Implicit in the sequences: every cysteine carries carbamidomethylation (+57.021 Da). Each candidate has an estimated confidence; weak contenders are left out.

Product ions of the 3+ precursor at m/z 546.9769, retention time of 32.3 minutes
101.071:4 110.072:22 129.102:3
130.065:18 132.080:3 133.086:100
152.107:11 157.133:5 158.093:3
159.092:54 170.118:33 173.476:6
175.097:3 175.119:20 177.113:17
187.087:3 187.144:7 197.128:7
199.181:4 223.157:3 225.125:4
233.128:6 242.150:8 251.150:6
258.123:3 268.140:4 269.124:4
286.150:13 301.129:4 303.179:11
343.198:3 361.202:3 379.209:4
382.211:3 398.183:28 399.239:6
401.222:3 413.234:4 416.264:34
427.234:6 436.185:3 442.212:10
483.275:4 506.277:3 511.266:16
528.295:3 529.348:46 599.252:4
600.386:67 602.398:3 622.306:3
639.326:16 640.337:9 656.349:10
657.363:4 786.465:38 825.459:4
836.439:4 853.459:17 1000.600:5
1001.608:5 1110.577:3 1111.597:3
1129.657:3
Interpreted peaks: {"175.119": "y1", "303.179": "y2", "416.264": "y3", "529.348": "y4", "600.386": "y5", "786.465": "y6", "1000.600": "y7", "398.183": "b3", "511.266": "b4", "639.326": "b5", "853.459": "b6", "427.234": "b6++", "1110.577": "b8", "158.093": "y1-NH3", "286.150": "y2-NH3", "399.239": "y3-NH3", "622.306": "b5-NH3", "836.439": "b6-NH3", "233.128": "a2", "483.275": "a4", "825.459": "a6", "223.157": "int(HI-CO)", "242.150": "int(IQ)", "251.150": "int(HI)", "258.123": "int(WA)", "301.129": "int(YH)", "343.198": "int(QK[hydroxyisobutyryl])", "379.209": "int(HIQ)", "401.222": "int(K[hydroxyisobutyryl]W)", "101.071": "imm. Q", "110.072": "imm. H", "159.092": "imm. W", "1001.608": "y7 isotope"}
Interpretation: PYHIQK[hydroxyisobutyryl]WAILQR
P(correct): 0.90
Precursor error: +2.8 ppm
Matched intensity: 61%
Bonds covered: 9 of 11
Protein match: Long-chain-fatty-acid--CoA ligase ACSBG1 (Acsbg1, Q99PU5)
Residues: 673-684
Organism: Mus musculus
Precursor neutral mass: 1637.909 Da

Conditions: This one is from Mus musculus. The peptides come from proteins digested with trypsin. Spectra were recorded on Q Exactive Plus using HCD fragmentation.